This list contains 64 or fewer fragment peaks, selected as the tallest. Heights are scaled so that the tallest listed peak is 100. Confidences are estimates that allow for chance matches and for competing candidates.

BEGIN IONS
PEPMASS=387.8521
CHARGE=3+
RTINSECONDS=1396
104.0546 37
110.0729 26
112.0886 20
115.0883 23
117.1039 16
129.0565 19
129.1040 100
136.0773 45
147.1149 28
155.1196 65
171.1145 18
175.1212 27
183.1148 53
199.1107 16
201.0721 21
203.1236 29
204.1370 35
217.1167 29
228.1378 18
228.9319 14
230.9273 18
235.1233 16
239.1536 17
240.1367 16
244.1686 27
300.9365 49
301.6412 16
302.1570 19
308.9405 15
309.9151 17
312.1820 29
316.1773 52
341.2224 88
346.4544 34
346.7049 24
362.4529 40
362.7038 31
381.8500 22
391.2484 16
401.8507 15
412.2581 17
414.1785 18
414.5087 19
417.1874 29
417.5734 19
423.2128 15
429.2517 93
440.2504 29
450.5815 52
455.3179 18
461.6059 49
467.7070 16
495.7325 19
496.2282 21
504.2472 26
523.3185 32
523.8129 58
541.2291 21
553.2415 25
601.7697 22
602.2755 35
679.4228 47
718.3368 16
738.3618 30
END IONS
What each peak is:
110.07	Imm-H
112.09	Imm-R-NH3
136.08	Imm-Y
175.12	y1
228.14	b2
302.16	y4++
312.18	y2
381.85	precursor-H2O+++
417.19	y6++
423.21	y3-NH3
467.71	y7++
541.23	b5-H2O
718.34	y5
Possible sequences:
  QVTDDYQHR: strong
Mods: none
Molecular formula: C48H72N16O18
Calculated mass: 1160.5210 Da
Share of listed intensity explained: 16%
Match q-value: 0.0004
Species: Leuconostoc gelidum
Neutral mass: 1160.534 Da
Residues whose order the peaks leave open: Q1-V2, Y6-Q7

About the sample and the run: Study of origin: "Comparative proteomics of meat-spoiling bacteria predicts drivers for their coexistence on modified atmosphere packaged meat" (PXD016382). Recorded for this sample: material: bacterial cells; medium: meat simulation medium; time: exponential growth phase. Protein cleavage by trypsin. The measurements used Q Exactive HF-X as the mass spectrometer and HCD for fragmentation.